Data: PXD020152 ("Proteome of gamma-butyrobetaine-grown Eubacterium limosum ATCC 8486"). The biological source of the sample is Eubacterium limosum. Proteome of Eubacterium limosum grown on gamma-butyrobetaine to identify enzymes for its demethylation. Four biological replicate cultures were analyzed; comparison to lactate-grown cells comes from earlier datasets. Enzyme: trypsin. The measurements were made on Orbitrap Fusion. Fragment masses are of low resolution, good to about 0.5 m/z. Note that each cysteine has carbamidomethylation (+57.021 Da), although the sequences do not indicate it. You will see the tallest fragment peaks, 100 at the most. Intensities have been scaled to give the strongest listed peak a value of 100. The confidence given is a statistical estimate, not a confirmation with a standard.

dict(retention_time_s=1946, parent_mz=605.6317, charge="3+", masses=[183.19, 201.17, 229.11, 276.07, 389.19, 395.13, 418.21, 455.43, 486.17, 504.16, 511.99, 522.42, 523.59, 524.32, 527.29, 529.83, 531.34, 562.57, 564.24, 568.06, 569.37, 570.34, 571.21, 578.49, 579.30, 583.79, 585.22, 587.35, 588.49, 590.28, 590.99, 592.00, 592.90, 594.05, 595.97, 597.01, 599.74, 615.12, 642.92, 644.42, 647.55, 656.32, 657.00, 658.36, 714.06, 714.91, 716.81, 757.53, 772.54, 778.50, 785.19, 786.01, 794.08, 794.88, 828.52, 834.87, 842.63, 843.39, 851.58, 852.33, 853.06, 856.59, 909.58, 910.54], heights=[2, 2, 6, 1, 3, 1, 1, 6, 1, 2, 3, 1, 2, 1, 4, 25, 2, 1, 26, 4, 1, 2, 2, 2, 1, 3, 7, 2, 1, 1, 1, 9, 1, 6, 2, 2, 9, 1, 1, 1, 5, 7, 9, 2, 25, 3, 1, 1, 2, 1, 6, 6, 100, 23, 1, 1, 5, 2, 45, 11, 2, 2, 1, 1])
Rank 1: LDCDECIHQLLTGIK
Posterior probability: 99%
Other possibilities: -
Formula: C76H127N21O26S2; Matched intensity: 59%; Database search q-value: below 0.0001; Neutral mass: 1813.873 Da
Peak annotations: 201.17 is a2, 229.11 is b2, 389.19 is b3, 455.43 is y8^2, 511.99 is y9^2, 529.83 is y13^3, 531.34 is y5, 592.00 is y10^2, 599.74 is parent-H2O^3, 656.32 is y11^2, 714.06 is y12^2, 772.54 is y7, 794.08 is y13^2, 851.58 is y14^2